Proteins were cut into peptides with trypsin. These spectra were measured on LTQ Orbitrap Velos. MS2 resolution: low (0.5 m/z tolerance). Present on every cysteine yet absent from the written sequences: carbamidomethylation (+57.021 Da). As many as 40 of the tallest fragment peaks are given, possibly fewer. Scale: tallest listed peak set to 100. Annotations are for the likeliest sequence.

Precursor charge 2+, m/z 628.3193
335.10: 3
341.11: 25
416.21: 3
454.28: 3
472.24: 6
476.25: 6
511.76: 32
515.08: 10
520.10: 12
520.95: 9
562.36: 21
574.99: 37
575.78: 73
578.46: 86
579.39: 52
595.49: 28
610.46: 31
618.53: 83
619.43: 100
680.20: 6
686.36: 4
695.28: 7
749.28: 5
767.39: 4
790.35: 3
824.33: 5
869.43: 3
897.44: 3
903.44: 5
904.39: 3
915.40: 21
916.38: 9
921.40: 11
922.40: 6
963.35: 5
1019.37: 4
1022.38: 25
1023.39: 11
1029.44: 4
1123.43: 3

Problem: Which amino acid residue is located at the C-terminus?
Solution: The residue is arginine (R).

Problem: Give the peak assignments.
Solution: 341.11 y2, 454.28 y8-H2O^2, 511.76 y9^2, 562.36 y10^2, 619.43 p-H2O^2, 695.28 y6, 824.33 y7, 897.44 b9-H2O, 915.40 b9, 916.38 b9 M+1, 1022.38 y9, 1023.39 y9 M+1, 1123.43 y10

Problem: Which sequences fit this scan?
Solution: K[Label:2H(4)]TPTEAPADCR[Label:13C(6)]
ID confidence: 95%
Runners-up: none

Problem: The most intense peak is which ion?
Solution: m/z 619.43 is p-H2O^2: the whole peptide after loss of water.

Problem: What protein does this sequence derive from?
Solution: E3 ubiquitin-protein ligase HUWE1 (HUWE1, Q7Z6Z7), residues 10 to 20.

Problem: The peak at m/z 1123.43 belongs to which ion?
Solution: The m/z 1123.43 peak is y10, meaning the last 10 residues (TPTEAPADCR), charge 1+.

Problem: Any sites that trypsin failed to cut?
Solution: Zero missed sites.